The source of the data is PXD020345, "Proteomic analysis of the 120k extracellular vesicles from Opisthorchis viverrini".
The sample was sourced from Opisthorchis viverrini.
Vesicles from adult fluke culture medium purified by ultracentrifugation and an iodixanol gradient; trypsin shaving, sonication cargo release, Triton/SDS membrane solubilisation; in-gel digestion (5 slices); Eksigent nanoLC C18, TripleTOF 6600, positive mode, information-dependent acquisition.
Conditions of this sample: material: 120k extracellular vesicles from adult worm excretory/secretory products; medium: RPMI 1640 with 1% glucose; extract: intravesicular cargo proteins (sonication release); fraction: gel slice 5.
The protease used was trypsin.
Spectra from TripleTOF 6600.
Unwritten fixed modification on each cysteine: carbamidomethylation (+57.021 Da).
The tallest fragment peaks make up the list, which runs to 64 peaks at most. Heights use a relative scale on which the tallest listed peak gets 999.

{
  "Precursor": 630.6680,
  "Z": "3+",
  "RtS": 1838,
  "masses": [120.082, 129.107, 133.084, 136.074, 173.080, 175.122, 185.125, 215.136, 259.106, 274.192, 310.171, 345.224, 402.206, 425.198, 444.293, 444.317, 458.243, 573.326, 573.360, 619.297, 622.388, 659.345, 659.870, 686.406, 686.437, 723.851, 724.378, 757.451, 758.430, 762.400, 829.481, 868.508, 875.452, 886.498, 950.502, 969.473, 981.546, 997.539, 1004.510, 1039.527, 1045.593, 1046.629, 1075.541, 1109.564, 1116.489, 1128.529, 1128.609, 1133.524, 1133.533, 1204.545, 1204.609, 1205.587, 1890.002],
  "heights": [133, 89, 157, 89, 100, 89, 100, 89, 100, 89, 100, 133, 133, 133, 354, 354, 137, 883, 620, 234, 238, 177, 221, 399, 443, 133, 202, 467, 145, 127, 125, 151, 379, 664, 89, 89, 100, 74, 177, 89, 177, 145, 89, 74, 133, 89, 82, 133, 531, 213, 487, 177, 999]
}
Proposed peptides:
- KKENFDLEEAIEVAVR (high)
Mods: none
Theoretical neutral mass: 1888.9894 Da
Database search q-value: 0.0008
Precursor neutral mass: 1888.982 Da
Residues the ladder does not order: E3-D6
Peak labels:
mz,ion
175.122,y1
274.192,y2
345.224,y3
444.293,y4
573.326,y5
686.406,y6
757.451,y7
886.498,y8
1128.609,y10
129.107,b2++
762.400,b6
875.452,b7
1004.510,b8
1133.533,b9
1204.609,b10
659.345,b11++
723.851,b12++
868.508,y8-H2O
997.539,y9-H2O
1116.489,b9-NH3
1890.002,precursor
185.125,internal-AI
120.082,immonium F